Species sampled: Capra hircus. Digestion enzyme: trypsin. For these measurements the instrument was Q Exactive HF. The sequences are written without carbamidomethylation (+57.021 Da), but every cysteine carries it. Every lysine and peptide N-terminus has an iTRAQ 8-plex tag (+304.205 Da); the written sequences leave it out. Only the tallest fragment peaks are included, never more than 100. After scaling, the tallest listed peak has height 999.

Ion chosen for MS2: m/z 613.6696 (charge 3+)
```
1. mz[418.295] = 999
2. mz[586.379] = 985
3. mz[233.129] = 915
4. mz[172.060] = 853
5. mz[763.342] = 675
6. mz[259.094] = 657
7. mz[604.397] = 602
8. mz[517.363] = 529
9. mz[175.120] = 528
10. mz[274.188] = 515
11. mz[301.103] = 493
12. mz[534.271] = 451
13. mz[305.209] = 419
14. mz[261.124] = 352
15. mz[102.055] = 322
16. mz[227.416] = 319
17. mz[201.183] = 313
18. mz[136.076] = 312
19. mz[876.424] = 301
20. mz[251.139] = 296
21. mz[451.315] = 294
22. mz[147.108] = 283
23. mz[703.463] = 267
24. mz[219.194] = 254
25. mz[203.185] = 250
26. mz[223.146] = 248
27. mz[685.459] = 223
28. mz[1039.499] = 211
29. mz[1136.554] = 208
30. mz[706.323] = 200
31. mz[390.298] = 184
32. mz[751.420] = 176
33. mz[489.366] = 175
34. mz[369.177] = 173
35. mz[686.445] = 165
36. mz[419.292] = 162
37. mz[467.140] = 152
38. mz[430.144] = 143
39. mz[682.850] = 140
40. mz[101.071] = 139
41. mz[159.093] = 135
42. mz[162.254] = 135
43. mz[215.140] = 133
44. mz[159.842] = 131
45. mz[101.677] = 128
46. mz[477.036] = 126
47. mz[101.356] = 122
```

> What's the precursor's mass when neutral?
1837.987 Da, the result of (m/z minus 1.00728) times 3.

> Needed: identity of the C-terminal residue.
Residue: arginine (R).

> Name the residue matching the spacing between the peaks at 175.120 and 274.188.
The separation is 99.068, consistent with valine (V) at residue mass 99.068.

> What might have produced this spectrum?
LVSVPYLGGDMEVR
Confidence in the match: 0.99

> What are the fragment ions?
{"175.12": "y1", "274.19": "y2", "534.27": "y4", "706.32": "y6", "763.34": "y7", "876.42": "y8", "1039.50": "y9", "1136.55": "y10", "418.30": "b1", "517.36": "b2", "604.40": "b3", "703.46": "b4", "586.38": "b3-18", "685.46": "b4-18", "390.30": "a1", "489.37": "a2", "233.13": "int. PY-28", "261.12": "int. PY", "102.06": "imm(E)", "136.08": "imm(Y)"}